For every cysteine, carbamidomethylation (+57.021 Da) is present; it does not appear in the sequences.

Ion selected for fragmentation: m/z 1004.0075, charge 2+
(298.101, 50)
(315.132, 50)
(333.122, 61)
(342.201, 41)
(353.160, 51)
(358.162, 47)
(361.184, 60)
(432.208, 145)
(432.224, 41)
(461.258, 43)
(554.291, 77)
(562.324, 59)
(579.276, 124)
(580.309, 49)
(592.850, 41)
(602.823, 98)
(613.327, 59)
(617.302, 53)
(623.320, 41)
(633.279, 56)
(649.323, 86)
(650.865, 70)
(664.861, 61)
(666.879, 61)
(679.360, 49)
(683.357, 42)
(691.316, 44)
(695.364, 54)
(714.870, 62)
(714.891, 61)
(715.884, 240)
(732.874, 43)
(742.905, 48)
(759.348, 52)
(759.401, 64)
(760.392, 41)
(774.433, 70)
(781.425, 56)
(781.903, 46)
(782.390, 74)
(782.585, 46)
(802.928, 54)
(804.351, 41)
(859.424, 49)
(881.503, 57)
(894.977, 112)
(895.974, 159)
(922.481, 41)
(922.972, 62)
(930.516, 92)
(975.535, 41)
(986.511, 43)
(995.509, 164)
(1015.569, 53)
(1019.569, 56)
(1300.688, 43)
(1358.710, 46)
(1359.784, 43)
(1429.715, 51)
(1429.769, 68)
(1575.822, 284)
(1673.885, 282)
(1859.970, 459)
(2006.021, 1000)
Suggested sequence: LLDEPPHVLATGGGAFVNAE (prob. 0.75); alternatively none of these (prob. 0.25)
Peak identities:
ion	m/z
y4	432.208
y5	579.276
b3	342.201
b13	1300.688
b14(2+)	679.360
b15(2+)	714.870
b16	1575.822
b18(2+)	894.977
b19	1859.970
y3-18	315.132
y6-17	633.279
y9-17	804.351
y16-17(2+)	760.392
b12-18(2+)	613.327
precursor-17(2+)	995.509
int. LDE	358.162
int. FVN	361.184
int. AFVN	432.224

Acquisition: Sample origin: Caulobacter vibrioides NA1000. Experimental condition: strain: NA1000; medium: PYE. The digestion used trypsin. The data come from timsTOF Pro.